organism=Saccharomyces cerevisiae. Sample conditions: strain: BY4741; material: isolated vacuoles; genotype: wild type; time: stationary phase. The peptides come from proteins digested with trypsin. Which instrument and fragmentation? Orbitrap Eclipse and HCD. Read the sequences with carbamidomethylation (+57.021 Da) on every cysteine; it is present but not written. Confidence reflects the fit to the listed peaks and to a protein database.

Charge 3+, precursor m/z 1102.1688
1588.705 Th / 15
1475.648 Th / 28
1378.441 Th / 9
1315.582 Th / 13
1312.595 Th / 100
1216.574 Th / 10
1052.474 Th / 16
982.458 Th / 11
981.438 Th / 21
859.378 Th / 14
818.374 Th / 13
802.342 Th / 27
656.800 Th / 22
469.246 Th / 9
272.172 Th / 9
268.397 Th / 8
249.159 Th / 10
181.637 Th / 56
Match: IYGYIDM(+15.99)HSYSQEILYPYAYSCDALPR (fairly confident)
Modified residues: oxidation on M7 | Molecular formula: C151H214N34O46S2 | Calculated mass: 3303.4893 Da | Share of listed intensity explained: 67% | Backbone bonds with an ion: 8 of 26 | Species: Saccharomyces cerevisiae
Explained peaks: a2 249.159; y2 272.172; y11^2+ 656.800; b13^2+ 802.342; y7 818.374; y8 981.438; y9 1052.474; y11 1312.595; y12 1475.648; y13 1588.705